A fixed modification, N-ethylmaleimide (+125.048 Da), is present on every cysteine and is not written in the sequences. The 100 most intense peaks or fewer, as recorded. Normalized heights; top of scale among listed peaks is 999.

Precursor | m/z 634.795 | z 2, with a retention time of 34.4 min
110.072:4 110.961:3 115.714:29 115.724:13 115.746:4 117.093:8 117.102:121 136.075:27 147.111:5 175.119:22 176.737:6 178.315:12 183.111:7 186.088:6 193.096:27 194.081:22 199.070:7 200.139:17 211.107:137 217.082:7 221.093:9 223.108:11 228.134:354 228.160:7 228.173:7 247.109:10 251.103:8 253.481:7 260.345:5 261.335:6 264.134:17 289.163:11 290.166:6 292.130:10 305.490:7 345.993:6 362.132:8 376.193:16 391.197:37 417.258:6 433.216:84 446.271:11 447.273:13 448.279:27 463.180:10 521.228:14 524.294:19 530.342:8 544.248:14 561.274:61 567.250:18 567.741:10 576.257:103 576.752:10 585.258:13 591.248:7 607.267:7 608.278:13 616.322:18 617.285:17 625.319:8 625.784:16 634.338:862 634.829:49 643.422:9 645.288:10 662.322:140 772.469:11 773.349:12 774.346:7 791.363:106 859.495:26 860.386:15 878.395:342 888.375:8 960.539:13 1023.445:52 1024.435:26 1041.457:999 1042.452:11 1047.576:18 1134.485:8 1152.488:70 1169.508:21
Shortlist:
#1 VQYSETQGSNR [very high]
Mods: none; Theoretical neutral mass: 1267.5793 Da; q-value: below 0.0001; Precursor neutral mass: 1267.575 Da; Stretches of unproven order: none
Fragment ions: 1041.457 [y9], 228.134 [b2], 878.395 [y8], 662.322 [y6], 211.107 [b2-NH3], 791.363 [y7], 576.257 [y10-H2O++], 433.216 [y4], 1152.488 [y10-NH3], 561.274 [y5], 1023.445 [y9-H2O], 391.197 [b3], 136.075 [Y immonium], 1024.435 [y9-NH3], 175.119 [y1], 1169.508 [y10], 264.134 [internal-QY-CO], 200.139 [a2], 376.193 [y3], 860.386 [y8-H2O], 521.228 [y9++], 544.248 [y5-NH3], 585.258 [y10++], 773.349 [y7-H2O], 223.108 [internal-YS-CO], 1042.452 [y9 isotope], 289.163 [y2], 576.752 [y10-NH3++], 645.288 [y6-NH3], 292.130 [internal-QY], 251.103 [internal-YS], 199.070 [internal-SE-H2O], 217.082 [internal-SE], 774.346 [y7-H2O isotope], 607.267 [b5], 186.088 [internal-QG]

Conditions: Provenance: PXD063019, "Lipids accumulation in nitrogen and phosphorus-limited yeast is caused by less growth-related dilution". Species listed for the study: Yarrowia lipolytica and Rhodotorula toruloides. Recorded for this sample: strain: IFO0880; material: cells; method: label-free data-dependent acquisition, Orbitrap Fusion Lumos. Proteolytic enzyme: trypsin. Note that fragmentation was by HCD.